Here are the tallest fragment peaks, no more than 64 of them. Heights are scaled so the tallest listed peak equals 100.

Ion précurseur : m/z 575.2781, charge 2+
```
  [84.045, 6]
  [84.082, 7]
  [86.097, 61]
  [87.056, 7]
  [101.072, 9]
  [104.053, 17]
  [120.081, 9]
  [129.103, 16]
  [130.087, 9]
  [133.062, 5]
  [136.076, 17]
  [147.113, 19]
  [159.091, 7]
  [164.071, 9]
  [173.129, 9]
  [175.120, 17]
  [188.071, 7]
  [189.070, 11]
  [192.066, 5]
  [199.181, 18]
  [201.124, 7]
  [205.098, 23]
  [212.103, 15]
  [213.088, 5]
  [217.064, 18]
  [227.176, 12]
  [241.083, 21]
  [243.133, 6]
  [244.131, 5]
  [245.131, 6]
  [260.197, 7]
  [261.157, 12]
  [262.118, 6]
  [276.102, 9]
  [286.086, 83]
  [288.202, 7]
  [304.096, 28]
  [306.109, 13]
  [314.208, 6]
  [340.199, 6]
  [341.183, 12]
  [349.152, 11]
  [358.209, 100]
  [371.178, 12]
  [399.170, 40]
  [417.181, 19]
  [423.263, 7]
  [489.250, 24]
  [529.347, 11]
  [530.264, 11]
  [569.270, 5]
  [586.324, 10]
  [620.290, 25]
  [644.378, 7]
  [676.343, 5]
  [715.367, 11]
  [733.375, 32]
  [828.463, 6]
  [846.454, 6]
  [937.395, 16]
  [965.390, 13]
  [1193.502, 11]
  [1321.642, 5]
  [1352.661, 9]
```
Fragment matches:
imm K-NH3 84.082
imm L/I 86.097
imm N 87.056
imm M 104.053
y1-H2O 129.103
y1-NH3 130.087
y1 147.113
int(SL-CO) 173.129
a2 189.070
int(LI-CO) 199.181
int(SL) 201.124
int(PN) 212.103
b2 217.064
int(LI) 227.176
y2-NH3 244.131
int(IM) 245.131
y2 261.157
a3 276.102
b3-H2O 286.086
b3 304.096
int(SLI) 314.208
y3-H2O 340.199
y3-NH3 341.183
y3 358.209
b4-H2O 399.170
b4 417.181
y4 489.250
b5 530.264
y5 620.290
y6 733.375
y7 846.454
Likeliest peptide: [Formyl]-GMSLIMMPNK [high]
Elemental formula: C48H84N12O14S3; Monoisotopic mass: 1148.5392 Da; Precursor error: +2.1 ppm; Explained intensity: 67%; Bonds covered: 8 of 9; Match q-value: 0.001; Neutral mass: 1148.542 Da

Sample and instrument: The analysed material came from Sordaria macrospora. Experimental condition: material: mycelium; medium: Sordaria Westergaard's medium with 50 nM biotin and 40 mg/L arginine; time: 4 days growth; treatment: biotin boost 10 µM, 30 min; extract: biotin affinity purification (Strep-Tactin). The digestion used trypsin. Instrument for these spectra: Q Exactive HF. The peak lists were processed by MaxQuant, which moves fragments of known charge to their 1+ m/z.